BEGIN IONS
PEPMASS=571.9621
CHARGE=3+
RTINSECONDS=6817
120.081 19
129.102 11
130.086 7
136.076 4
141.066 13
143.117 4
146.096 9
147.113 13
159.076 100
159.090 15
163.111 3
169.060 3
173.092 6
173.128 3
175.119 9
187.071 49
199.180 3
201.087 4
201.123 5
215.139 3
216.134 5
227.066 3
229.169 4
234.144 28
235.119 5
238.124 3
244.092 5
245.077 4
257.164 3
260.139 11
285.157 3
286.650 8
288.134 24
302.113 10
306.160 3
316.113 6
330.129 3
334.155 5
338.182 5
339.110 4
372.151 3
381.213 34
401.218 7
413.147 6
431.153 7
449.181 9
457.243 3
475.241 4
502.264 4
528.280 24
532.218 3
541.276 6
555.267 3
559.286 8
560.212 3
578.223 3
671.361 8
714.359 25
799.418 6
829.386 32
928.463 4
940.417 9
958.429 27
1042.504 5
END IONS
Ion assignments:
ion	m/z
imm(F)	120.08
imm(Y)	136.08
a1	146.10
y1	175.12
y3++	238.12
a2	260.14
int GLN	285.16
y4++	286.65
b2	288.13
y2	338.18
int NEQ	372.15
b3	401.22
y3	475.24
b4	502.26
b5-H2O	541.28
y4-NH3	555.27
b5	559.29
y5	671.36
y6	799.42
y7	928.46
y8	1042.50
Candidate: [+26.0157]-FNLTGLNEQVPHYR
Reliability: 90%
Theoretical neutral mass: 1712.8635 Da
Mass error: +0.6 ppm
Intensity explained: 23%
Bond coverage: 12 of 13
Source protein: Casein kinase II subunit beta (CSNK2B, P67870)
Location: 34-47
Organism: Homo sapiens
Neutral mass: 1712.864 Da
Stretches of unproven order: F1-N2

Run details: Organism of origin: Homo sapiens. The study asks how acute myeloid leukemia cells become resistant to venetoclax and gilteritinib, with RAS pathway stimulation as the suspected cause. Kinome profiling by multiplexed kinase inhibitor bead enrichment compared MOLM-14 cells with wild type or G12C-mutant NRAS, either treatment-naive or venetoclax resistant. Recorded for this sample: strain: MOLM-14; material: cells; genotype: NRAS G12C; extract: multiplexed kinase inhibitor bead enrichment. The protease used was trypsin. The mass spectrometer used was Q Exactive HF, with HCD as the fragmentation method.